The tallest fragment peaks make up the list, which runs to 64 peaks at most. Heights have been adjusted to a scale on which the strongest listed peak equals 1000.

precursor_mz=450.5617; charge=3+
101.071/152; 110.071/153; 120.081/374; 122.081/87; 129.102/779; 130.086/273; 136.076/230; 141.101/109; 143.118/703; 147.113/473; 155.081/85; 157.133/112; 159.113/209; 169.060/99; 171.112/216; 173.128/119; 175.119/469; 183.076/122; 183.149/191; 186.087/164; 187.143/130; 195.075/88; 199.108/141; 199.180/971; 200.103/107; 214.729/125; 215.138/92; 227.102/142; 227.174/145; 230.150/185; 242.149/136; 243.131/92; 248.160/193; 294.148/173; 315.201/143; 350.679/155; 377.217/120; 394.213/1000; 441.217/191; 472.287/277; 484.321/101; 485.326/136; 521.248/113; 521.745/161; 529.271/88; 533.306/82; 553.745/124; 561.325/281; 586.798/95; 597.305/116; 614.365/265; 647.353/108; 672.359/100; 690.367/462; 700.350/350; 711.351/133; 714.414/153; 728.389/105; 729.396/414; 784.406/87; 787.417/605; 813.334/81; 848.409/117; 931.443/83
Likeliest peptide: LLQM(ox)HNGVFM(ox)K - confident, 99%
Formula: C59H96N16O16S2
Precursor mass error: +0.1 ppm
Matched intensity: 34%
Bonds covered: 7 of 10
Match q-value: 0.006
Protein match: Ribosomal protein L30 ferredoxin-like fold domain-containing protein (PCOR1465_LOCUS1359, A0A6T5UV82)
Protein positions: 111-121
Residues whose order the peaks leave open: Q3-M4, G7-V8
Fragment assignments: y1 +K at 147.113, y2 +M(ox) at 294.148, y3 +F at 441.217, y5 +GV at 597.305, y6 +N at 711.351, y7 +H at 848.409, b2 +LL at 227.174, y1-18 at 129.102, y1-17 at 130.086, y2-64 at 230.150, y3-64 at 377.217, y5-64 at 533.306, y6-64 at 647.353, y7-64 at 784.406, y8-64 at 931.443, y9-17^2 at 553.745, a2 at 199.180, immonium Q at 101.071, immonium H at 110.071, immonium F at 120.081

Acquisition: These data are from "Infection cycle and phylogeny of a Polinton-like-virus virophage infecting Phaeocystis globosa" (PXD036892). Sample conditions: method: Q Exactive HF. The enzyme used for digestion was trypsin. The data were collected using HCD fragmentation.